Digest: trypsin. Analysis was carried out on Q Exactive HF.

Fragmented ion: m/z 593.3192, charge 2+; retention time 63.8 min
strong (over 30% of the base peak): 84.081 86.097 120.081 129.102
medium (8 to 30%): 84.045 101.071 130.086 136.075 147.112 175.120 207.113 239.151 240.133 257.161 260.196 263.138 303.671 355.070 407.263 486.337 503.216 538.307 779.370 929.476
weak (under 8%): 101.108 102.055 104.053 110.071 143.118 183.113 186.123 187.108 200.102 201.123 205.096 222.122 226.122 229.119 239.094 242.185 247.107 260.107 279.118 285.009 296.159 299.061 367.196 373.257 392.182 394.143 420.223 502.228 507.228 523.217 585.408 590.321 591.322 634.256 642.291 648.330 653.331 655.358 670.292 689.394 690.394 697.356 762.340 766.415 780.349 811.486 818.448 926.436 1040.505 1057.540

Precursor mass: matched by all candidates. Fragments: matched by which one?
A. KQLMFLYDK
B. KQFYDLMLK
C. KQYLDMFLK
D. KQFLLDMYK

C fits best. In terms of matched b and y ions, the counts are 4 for A, 6 for B, 13 for C and 4 for D.

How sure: firm
Peak annotations:
m/z 84.081: imm(K-NH3)
m/z 129.102: y1-H2O
m/z 86.097: imm(L/I)
m/z 120.081: imm(F)
m/z 147.112: y1
m/z 929.476: y7
m/z 130.086: y1-NH3
m/z 260.196: y2
m/z 240.133: b2-NH3
m/z 538.307: y4
m/z 136.075: imm(Y)
m/z 101.071: imm(Q)
m/z 239.151: b2-H2O
m/z 407.263: y3
m/z 84.045: imm(Q-NH3)
m/z 257.161: b2
m/z 779.370: b6
m/z 392.182: int YLD
m/z 766.415: y6
m/z 201.123: int LD-CO
m/z 653.331: y5
m/z 926.436: b7
m/z 1040.505: y8-NH3
m/z 104.053: imm(M)
m/z 648.330: b5
m/z 101.108: a1
m/z 1057.540: y8
m/z 420.223: b3
m/z 507.228: int LDMF
m/z 394.143: int DMF
m/z 762.340: b6-NH3
m/z 242.185: y2-H2O
m/z 523.217: int YLDM
m/z 229.119: int LD